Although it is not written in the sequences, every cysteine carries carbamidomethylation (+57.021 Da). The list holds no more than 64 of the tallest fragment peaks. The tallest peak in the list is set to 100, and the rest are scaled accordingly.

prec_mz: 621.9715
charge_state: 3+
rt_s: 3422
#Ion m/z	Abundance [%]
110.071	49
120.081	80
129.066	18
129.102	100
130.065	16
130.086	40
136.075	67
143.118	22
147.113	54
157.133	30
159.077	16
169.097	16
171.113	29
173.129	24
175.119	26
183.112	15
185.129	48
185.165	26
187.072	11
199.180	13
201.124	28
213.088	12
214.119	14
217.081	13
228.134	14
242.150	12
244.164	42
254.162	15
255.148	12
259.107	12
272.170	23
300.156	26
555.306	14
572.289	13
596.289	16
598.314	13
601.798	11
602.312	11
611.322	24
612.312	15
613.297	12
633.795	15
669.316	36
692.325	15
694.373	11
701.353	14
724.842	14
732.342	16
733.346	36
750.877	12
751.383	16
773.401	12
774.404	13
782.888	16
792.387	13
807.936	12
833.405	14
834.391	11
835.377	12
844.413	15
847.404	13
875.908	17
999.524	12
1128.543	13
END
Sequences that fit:
#1 LGEVQAGW[+15.9949]EDLRATM[+15.9949]R (0.35)
Precursor neutral mass: 1862.893 Da
Explained peaks: a2 at 143.12, b2 at 171.11, y1 at 175.12, b3 at 300.16, y9-H2O 2+ at 596.29, b6 at 598.31, y10-CH4SO 2+ at 601.80, y10 2+ at 633.80, y11 2+ at 669.32, y12-NH3 2+ at 724.84, y12 2+ at 733.35, y13-CH4SO 2+ at 750.88, y13-CH4SO 2+ isotope at 751.38, y13 2+ at 782.89, y14 2+ at 847.40, y15 2+ at 875.91

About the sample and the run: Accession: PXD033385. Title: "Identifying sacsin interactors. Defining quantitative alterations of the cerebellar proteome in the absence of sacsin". Organisms in this study: Homo sapiens and Mus musculus. For digestion, trypsin was used. Fragmentation method: HCD.